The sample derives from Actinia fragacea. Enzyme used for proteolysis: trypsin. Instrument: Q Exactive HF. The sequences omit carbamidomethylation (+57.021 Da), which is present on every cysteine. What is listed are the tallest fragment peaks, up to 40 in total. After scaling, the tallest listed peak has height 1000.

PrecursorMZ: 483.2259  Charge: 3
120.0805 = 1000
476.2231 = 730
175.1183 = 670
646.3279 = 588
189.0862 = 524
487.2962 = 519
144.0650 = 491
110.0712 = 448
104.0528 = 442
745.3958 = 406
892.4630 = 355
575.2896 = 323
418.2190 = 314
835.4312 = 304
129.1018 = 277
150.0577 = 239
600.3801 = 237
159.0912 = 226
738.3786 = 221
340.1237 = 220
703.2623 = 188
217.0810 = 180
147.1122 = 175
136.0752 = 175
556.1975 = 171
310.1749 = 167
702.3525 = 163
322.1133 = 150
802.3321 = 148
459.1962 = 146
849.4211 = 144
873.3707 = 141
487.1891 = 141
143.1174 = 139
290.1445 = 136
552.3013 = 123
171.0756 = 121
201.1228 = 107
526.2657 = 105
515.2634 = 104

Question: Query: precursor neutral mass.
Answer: By the relation M = (m/z − 1.00728) × 3, M is 1446.656 Da.

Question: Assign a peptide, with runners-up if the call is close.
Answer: DTSDHFVAVWDR
Posterior probability: 0.99

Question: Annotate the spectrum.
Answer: 120.0805 (Imm-F), 476.2231 (y3+), 175.1183 (y1+), 646.3279 (y5+), 189.0862 (a2+), 110.0712 (Imm-H), 745.3958 (y6+), 892.4630 (y7+), 575.2896 (y4+), 159.0912 (Imm-W), 340.1237 (int. SDH), 703.2623 (b6+), 217.0810 (b2+), 556.1975 (b5+), 322.1133 (int. SDH-H2O), 802.3321 (b7+), 459.1962 (y3-NH3+), 873.3707 (b8+), 487.1891 (int. SDHF), 290.1445 (y2+), 515.2634 (y8++)

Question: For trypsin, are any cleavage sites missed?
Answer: No missed cleavages.

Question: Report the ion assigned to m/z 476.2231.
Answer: The identity of the m/z 476.2231 peak is y3+: the last 3 residues (WDR), charge 1+.

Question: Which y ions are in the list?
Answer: y1, y2, y3, y4, y5, y6, y7 and y8.

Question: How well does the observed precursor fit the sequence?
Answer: The deviation from the calculated m/z of 483.2249 is +2.1 ppm.